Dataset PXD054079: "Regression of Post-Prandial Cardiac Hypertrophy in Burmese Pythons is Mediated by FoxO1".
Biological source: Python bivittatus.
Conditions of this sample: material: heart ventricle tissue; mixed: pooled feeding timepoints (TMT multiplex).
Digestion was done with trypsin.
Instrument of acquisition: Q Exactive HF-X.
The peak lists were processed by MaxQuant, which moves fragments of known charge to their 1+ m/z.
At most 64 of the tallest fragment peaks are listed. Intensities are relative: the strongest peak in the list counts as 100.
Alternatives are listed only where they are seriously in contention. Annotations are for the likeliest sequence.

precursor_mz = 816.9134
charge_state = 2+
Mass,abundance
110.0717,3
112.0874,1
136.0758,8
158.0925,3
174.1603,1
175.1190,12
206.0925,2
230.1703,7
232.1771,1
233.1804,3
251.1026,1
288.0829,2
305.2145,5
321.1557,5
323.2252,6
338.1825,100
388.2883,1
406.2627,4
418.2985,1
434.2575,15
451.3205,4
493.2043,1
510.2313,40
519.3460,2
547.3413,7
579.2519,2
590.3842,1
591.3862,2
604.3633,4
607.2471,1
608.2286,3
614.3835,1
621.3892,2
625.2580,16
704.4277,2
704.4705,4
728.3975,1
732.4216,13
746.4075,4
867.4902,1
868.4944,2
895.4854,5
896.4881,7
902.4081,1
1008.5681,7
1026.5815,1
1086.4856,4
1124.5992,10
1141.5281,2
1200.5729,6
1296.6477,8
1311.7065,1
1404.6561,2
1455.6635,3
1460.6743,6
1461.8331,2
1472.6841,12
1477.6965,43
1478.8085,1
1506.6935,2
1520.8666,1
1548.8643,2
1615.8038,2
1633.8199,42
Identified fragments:
175.1190 y(1) +R
338.1825 y(2) +Y
510.2313 y(4) +GD
625.2580 y(5) +N[Deamidated]
1086.4856 y(9)
434.2575 b(1) +[TMTpro]-E
547.3413 b(2) +L
604.3633 b(3) +G
732.4216 b(4) +Q
895.4854 b(5) +Y
1008.5681 b(6) +I
158.0925 y(1)-NH3
321.1557 y(2)-NH3
493.2043 y(4)-NH3
607.2471 y(5)-H2O
608.2286 y(5)-NH3
406.2627 a(1)
519.3460 a(2)
704.4277 a(4)
867.4902 a(5)
288.0829 N[Deamidated]GD internal
112.0874 Imm-R-NH3
136.0758 Imm-Y
305.2145 tag ion
Peptide call: [TMTpro]-ELGQYIN[Deamidated]GDYR
Estimated confidence: high
Could also be: none
Elemental formula: C66[13C]7H110N16[15N]2O24 | Precursor error: +0.4 ppm | From protein: Pleckstrin homology domain-containing family A member 7 isoform X1 (PLEKHA7, A0A9F5N3U3) | Residues: 734-744 | Protein's organism: Python bivittatus